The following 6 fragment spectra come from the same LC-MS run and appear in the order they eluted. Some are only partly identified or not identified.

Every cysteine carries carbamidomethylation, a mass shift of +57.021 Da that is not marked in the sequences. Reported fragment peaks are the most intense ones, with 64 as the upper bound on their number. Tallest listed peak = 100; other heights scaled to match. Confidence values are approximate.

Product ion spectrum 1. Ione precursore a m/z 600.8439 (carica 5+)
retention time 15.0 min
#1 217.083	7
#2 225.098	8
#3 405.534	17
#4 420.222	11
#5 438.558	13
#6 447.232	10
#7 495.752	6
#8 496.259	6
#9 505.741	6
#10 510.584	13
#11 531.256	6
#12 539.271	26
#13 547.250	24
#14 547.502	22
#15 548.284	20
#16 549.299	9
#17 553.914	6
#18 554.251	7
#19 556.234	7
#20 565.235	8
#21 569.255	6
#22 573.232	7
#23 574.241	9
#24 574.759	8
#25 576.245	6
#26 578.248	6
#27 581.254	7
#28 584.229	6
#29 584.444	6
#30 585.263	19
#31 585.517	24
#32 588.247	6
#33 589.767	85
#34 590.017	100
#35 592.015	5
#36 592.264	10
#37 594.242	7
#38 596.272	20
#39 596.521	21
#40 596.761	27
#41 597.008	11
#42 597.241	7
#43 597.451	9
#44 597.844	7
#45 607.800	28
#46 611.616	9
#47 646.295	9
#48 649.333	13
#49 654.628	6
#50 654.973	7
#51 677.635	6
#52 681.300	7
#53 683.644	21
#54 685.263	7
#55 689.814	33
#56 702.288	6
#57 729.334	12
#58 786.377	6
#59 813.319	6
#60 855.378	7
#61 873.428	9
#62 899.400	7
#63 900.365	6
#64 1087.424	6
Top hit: no peptide assigned

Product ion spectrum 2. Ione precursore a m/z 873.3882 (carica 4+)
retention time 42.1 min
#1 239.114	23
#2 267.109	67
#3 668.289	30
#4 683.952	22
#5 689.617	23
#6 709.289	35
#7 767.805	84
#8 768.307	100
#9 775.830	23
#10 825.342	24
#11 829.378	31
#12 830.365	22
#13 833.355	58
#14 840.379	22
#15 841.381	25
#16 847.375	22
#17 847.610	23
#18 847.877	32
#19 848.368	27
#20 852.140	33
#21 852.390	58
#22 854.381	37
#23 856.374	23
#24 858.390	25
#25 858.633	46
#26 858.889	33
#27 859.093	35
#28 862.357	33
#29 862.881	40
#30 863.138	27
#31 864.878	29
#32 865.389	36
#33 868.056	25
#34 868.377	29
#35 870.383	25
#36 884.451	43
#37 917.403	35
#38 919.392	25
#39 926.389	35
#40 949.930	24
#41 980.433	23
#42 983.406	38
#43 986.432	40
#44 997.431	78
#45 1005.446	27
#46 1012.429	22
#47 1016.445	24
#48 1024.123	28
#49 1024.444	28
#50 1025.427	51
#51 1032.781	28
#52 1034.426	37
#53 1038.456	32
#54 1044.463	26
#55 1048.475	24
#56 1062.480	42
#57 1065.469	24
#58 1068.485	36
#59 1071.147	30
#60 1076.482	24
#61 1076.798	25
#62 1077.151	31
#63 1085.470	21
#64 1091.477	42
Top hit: no reliable match

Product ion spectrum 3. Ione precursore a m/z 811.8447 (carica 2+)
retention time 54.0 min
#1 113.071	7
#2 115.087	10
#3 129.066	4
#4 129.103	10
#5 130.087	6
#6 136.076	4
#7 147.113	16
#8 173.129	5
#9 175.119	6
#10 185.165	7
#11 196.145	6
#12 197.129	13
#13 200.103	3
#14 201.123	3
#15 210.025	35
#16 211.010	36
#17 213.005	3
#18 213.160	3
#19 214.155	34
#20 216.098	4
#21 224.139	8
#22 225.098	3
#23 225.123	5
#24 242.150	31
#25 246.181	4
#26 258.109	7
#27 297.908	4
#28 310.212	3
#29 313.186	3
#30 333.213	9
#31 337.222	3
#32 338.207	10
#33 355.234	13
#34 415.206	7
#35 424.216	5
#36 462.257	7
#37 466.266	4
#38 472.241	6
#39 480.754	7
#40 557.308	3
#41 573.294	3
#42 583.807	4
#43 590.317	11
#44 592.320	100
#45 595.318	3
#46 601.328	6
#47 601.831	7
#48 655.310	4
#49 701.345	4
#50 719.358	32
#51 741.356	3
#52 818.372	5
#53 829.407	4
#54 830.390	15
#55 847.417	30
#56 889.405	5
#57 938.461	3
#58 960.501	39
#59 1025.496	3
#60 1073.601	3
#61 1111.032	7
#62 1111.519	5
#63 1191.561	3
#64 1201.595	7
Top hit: none found

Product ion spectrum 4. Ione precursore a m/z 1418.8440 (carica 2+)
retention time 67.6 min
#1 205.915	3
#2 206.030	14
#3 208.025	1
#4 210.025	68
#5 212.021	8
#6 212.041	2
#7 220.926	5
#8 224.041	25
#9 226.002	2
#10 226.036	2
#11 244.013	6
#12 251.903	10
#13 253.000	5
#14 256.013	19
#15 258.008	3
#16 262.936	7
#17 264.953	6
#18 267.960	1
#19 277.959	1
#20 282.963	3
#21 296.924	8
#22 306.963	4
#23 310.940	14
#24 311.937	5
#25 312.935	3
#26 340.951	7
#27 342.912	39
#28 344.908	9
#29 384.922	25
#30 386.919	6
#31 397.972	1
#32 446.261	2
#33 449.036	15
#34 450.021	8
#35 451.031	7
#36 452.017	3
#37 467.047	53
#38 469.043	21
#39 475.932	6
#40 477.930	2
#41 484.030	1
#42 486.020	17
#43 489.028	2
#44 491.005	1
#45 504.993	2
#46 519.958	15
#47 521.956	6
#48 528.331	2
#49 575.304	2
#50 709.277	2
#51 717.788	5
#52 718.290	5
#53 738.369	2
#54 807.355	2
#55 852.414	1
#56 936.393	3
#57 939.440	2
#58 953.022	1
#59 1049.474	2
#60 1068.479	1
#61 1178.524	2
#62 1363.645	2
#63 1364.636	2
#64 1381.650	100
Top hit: unidentified

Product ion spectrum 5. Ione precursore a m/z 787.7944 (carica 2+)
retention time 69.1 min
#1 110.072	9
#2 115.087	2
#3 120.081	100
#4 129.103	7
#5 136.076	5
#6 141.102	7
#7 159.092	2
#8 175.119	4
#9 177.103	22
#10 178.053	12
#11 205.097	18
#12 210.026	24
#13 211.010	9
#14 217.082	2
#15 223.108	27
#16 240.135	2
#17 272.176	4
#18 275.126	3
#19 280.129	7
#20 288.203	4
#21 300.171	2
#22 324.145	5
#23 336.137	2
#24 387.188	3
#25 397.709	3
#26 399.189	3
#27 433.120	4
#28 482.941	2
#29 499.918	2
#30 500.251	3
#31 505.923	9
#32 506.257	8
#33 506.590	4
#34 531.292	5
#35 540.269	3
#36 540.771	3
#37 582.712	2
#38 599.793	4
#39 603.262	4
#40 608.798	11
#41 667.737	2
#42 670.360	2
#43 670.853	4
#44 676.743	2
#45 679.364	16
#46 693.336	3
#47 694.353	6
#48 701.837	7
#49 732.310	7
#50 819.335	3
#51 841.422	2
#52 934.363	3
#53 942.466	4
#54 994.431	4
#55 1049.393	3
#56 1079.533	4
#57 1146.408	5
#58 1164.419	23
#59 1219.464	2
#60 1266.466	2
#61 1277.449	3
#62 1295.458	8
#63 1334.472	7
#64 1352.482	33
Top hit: no peptide assigned

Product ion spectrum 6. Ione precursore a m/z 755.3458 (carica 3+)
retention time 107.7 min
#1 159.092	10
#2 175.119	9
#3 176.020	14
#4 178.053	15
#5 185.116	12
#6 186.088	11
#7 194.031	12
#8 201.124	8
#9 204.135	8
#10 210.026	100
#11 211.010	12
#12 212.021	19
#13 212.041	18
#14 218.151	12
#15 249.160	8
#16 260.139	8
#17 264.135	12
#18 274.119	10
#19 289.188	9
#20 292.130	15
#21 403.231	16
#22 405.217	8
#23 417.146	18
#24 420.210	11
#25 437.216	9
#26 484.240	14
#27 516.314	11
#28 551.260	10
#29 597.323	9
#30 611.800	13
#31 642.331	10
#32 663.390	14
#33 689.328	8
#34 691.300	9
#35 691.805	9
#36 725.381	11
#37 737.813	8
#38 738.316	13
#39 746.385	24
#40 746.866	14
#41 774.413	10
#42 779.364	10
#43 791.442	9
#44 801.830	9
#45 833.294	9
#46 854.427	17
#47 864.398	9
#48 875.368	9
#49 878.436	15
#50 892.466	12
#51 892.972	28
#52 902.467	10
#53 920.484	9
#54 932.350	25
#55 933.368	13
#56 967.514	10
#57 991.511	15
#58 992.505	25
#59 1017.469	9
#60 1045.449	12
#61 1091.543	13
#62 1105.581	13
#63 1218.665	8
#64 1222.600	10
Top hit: unassigned

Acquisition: Organism(s): Homo sapiens. Experimental condition: material: reconstructed human epidermis. Protease used: trypsin. MS used: Q Exactive HF.